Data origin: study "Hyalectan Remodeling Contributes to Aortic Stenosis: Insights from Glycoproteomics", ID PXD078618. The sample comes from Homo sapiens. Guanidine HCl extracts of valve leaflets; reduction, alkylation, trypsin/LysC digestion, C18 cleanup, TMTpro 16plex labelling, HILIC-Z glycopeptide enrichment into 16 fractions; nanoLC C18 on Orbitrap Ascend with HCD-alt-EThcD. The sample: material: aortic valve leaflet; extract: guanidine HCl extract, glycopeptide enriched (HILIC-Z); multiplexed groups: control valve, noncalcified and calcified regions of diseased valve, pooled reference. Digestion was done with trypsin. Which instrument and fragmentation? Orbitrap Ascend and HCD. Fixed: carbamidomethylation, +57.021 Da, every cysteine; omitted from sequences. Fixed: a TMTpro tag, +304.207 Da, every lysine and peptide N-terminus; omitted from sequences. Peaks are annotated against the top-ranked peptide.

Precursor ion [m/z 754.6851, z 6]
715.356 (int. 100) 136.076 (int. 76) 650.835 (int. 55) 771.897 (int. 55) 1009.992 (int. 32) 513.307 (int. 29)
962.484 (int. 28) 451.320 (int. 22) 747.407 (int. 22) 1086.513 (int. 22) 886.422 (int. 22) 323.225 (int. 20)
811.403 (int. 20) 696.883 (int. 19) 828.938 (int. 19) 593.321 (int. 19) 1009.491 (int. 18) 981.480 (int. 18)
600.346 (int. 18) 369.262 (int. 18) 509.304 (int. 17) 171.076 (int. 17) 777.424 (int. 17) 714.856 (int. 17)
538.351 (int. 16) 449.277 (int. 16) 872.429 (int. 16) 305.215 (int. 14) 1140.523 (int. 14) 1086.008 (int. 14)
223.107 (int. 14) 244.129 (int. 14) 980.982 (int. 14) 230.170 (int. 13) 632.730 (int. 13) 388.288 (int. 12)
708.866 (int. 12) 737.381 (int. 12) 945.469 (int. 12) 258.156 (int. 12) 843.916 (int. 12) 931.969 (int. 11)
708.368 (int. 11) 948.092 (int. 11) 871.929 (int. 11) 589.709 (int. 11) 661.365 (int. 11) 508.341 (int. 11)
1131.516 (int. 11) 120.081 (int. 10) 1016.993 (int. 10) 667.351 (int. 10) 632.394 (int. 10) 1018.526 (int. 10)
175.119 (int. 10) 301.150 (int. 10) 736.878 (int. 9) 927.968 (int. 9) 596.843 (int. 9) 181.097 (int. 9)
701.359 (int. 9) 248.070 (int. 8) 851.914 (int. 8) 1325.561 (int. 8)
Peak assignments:
175.119  y1 +R
600.346  y5
596.843  y7(2+) +CK
661.365  y8(2+) +E
696.883  y9(2+) +A
747.407  y10(2+) +T
828.938  y11(2+) +Y
1016.993  y14(2+) +CTD
1140.523  y16(2+) +SC
369.262  b1(2+) +K
449.277  b2(2+) +C
513.307  b3(2+) +Q
593.321  b4(2+) +C
650.835  b5(2+) +D
715.356  b6(2+) +E
771.897  b7(2+) +L
851.914  b8(2+) +C
258.156  y2-H2O
927.968  y13-H2O(2+)
1131.516  y16-H2O(2+)
886.422  b9-H2O(2+)
248.070  int(CS)
136.076  Imm-Y
305.215  cleaved tag
Top candidate: KCQCDELCSYYQSCCTDYTAECKPQVTR
Confidence: very high
Modifications: only the fixed ones; Chemical formula: C169[13C]21H299N45[15N]6O63S6; Calculated mass: 4522.0612 Da; Precursor error: +1.3 ppm; Source protein: Vitronectin (VTN, P04004); Residues: 37-64; Species: Homo sapiens; Measured neutral mass: 4522.067 Da; Residues the ladder does not order: S9-Q12, S13-C14, C15-D17, C22-K23, P24-T27